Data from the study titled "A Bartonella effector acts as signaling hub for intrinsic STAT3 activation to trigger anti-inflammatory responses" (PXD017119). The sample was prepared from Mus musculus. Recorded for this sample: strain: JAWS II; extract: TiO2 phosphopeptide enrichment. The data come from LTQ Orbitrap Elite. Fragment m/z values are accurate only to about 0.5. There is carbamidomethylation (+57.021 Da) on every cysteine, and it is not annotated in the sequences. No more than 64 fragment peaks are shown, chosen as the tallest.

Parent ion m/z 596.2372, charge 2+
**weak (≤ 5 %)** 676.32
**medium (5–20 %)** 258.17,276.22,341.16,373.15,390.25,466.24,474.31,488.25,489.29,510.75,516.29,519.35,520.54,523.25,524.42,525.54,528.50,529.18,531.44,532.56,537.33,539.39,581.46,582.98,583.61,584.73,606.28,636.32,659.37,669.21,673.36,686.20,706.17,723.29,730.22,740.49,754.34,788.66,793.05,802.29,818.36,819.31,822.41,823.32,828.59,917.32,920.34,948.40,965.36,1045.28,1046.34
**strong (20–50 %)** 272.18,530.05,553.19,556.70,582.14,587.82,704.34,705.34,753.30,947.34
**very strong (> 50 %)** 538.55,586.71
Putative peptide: RDS[+79.9663]FSENEK - 85%; or RDSFS[+79.9663]ENEK - 15%
PTMs: phosphorylation on S3 | Elemental formula: C45H71N14O22P | Calculated monoisotopic mass: 1190.4605 Da | Precursor mass error: -0.5 ppm | Explained intensity: 33% | Protein: Pre-mRNA-splicing factor CWC22 homolog (Cwc22, Q8C5N3) | Protein positions: 827-835 | Species: Mus musculus
Peak annotations for the first candidate: 258.17: y2-H2O | 272.18: b2 | 276.22: y2 | 341.16: b3-H3PO4 | 373.15: y3-NH3 | 390.25: y3 | 474.31: b8-H3PO4²⁺ | 488.25: b4-H3PO4 | 519.35: y4 | 523.25: b8²⁺ | 606.28: y5 | 673.36: b5 | 704.34: b6-H3PO4 | 753.30: y6 | 754.34: y6 iso1 | 802.29: b6 | 818.36: b7-H3PO4 | 822.41: y7-H3PO4 | 823.32: y7-H3PO4 iso1 | 920.34: y7 | 947.34: b8-H3PO4 | 948.40: b8-H3PO4 iso1 | 1045.28: b8 | 1046.34: b8 iso1